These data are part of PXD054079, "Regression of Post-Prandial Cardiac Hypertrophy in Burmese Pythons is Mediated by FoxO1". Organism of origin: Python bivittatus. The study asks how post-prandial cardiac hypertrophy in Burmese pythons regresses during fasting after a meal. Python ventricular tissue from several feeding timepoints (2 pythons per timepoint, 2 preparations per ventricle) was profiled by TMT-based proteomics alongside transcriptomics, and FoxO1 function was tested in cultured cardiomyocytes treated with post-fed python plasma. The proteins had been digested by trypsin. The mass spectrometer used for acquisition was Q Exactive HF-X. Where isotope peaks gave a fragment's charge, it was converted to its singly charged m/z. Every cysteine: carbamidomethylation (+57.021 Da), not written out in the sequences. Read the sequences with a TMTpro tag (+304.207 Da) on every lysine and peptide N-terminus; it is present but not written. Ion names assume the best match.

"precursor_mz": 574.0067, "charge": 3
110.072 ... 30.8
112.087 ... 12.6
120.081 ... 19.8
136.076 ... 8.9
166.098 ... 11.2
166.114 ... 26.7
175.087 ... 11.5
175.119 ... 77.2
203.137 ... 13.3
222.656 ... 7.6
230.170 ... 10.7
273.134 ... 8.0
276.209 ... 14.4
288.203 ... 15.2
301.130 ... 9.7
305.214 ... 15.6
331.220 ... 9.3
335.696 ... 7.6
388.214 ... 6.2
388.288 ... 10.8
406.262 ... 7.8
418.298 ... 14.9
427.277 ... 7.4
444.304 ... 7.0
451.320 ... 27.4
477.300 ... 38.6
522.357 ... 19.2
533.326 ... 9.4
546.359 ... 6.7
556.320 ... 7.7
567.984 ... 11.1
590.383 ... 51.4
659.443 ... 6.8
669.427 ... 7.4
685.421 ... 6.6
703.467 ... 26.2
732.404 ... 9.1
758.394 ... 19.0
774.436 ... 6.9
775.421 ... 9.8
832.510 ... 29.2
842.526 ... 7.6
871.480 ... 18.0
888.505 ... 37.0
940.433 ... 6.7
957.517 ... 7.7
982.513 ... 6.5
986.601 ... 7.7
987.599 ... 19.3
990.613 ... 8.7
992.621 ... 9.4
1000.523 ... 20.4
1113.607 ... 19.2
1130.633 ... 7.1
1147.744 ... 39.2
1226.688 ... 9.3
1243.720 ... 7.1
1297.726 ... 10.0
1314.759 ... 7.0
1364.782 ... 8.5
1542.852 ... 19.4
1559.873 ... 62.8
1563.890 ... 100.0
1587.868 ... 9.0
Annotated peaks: 175.119: y1, 331.220: y2, 166.114: y2²⁺, 444.304: y3, 222.656: y3²⁺, 775.421: y5, 388.214: y5²⁺, 888.505: y6, 1130.633: y8, 1243.720: y9, 1314.759: y10, 406.262: b1, 477.300: b2, 590.383: b3, 703.467: b4, 832.510: b5, 427.277: y3-NH3, 556.320: y4-NH3, 758.394: y5-NH3, 871.480: y6-NH3, 1000.523: y7-NH3, 1113.607: y8-NH3, 1226.688: y9-NH3, 1297.726: y10-NH3, 112.087: imm R-NH3, 305.214: whole tag
Possible identities: {"TALLELW[+15.9949]ELRR": "75%"}